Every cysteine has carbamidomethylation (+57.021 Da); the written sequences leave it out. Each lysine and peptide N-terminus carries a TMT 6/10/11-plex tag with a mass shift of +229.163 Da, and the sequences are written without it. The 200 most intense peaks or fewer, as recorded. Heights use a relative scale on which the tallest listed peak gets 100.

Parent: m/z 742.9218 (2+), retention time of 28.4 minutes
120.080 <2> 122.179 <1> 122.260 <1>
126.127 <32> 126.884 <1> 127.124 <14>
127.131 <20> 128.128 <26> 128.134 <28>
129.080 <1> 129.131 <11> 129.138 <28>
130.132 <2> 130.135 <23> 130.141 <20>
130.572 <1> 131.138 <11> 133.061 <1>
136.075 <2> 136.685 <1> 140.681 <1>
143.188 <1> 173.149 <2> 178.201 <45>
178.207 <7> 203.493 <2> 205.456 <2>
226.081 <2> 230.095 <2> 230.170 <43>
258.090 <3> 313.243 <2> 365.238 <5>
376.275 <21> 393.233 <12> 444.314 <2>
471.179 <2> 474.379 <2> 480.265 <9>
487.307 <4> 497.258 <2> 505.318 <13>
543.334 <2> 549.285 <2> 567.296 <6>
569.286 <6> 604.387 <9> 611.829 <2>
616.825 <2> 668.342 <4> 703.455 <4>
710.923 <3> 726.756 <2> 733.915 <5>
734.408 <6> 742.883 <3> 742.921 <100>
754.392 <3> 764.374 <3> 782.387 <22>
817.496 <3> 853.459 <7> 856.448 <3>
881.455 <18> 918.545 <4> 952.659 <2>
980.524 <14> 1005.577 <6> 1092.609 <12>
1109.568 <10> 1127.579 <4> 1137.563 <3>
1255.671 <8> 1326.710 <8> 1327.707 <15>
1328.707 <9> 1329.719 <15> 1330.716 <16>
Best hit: YSSTNVVEK
Probability: 0.99
Precursor mass error: +0.2 ppm
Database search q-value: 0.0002
Protein: B-cell receptor-associated protein 29 (Bcap29, Q61334)
Residues: 73-81
Precursor neutral mass: 1483.829 Da
Annotated peaks: 126.127 is reporter ion | 127.124 is reporter ion | 127.131 is reporter ion | 128.128 is reporter ion | 128.134 is reporter ion | 129.131 is reporter ion | 129.138 is reporter ion | 130.132 is reporter ion | 130.135 is reporter ion | 130.141 is reporter ion | 131.138 is reporter ion | 136.075 is Imm-Y | 230.170 is tag ion | 365.238 is a1 | 376.275 is y1 | 393.233 is b1 | 480.265 is b2 | 487.307 is y2-H2O | 505.318 is y2 | 549.285 is b3-H2O | 567.296 is b3 | 604.387 is y3 | 668.342 is b4 | 703.455 is y4 | 733.915 is precursor-H2O²⁺ | 734.408 is precursor-NH3²⁺ | 742.921 is precursor²⁺ | 754.392 is a5 | 764.374 is b5-H2O | 782.387 is b5 | 817.496 is y5 | 853.459 is a6 | 881.455 is b6 | 918.545 is y6 | 980.524 is b7 | 1005.577 is y7 | 1092.609 is y8 | 1109.568 is b8

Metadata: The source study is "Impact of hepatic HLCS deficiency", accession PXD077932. Species sampled: Mus musculus. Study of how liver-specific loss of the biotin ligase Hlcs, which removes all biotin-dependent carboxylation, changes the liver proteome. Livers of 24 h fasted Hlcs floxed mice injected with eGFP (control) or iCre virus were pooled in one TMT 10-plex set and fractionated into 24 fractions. Conditions of this sample: run type: fraction series; material: liver; genotype: Hlcs floxed; time: 24 h fasted; tmt mix: eGFP-injected control and iCre-injected Hlcs liver knockout; fraction: 2. The digestion used trypsin. Mass spectrometer Orbitrap Fusion Lumos, fragmentation HCD.